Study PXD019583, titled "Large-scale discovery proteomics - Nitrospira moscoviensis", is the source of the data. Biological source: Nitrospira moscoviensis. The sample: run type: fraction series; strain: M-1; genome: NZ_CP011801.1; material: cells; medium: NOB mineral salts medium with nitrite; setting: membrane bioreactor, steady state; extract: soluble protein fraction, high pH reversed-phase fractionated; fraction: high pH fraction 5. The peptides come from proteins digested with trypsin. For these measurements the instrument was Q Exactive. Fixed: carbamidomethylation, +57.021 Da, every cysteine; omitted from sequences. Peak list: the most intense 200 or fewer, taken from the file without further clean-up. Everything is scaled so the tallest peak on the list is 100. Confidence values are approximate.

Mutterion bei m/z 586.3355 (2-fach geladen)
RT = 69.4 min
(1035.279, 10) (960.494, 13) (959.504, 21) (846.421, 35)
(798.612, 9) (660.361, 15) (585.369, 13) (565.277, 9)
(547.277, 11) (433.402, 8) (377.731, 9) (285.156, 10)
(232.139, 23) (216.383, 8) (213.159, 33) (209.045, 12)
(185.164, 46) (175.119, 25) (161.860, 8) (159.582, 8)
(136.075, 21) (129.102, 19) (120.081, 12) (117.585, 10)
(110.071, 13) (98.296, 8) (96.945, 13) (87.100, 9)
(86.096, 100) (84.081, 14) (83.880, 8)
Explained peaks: 175.119 -> y1+; 232.139 -> y2+; 547.277 -> y5+; 660.361 -> y6+; 846.421 -> y8+; 959.504 -> y9+; 213.159 -> b2+; 185.164 -> a2+; 86.096 -> L/I immonium; 87.100 -> L/I immonium M+1
Putative peptide: VLLGELSLDGR
Confidence in the match: 0.99
PTMs: none; Calculated monoisotopic mass: 1170.6608 Da; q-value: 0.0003; Measured neutral mass: 1170.656 Da; Order not fixed by the main ion series: V1-L2, G4-E5, S7-D9